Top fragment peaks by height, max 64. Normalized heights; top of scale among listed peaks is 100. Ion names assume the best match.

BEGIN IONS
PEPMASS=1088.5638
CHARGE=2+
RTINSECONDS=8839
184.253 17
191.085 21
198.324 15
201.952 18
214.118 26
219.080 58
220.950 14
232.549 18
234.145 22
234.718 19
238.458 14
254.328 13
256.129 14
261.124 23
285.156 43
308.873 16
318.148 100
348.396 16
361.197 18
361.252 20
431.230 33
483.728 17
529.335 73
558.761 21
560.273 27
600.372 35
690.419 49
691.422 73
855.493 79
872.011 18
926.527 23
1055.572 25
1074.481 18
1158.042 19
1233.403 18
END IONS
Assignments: 318.148 is b3 | 855.493 is y9 | 529.335 is y5 | 219.080 is b2 | 600.372 is y6 | 431.230 is b4 | 560.273 is b5 | 1055.572 is y11 | 926.527 is y10 | 234.145 is y2 | 191.085 is a2 | 256.129 is int(APS)
Peptide: M[Oxidation]AVIELVDYAEAPSAAPVVSK - confident, 99%
Elemental formula: C97H158N22O32S
Theoretical neutral mass: 2175.1133 Da
Mass error: -0.1 ppm
Explained intensity: 49%
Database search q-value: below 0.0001
Protein match: Large ribosomal subunit protein bL17 (rplQ, Q8KAJ9)
Measured neutral mass: 2175.113 Da
Order not fixed by the main ion series: M1-A2, L6-A10, P13-A15, P17-V19, S20-K21

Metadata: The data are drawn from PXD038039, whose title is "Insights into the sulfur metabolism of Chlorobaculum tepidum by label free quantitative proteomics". The sample derives from Chlorobaculum tepidum TLS. Sample conditions: material: whole cell lysate; time: 40 hours post incubation. The sample was digested using trypsin. For these spectra the fragmentation method was HCD.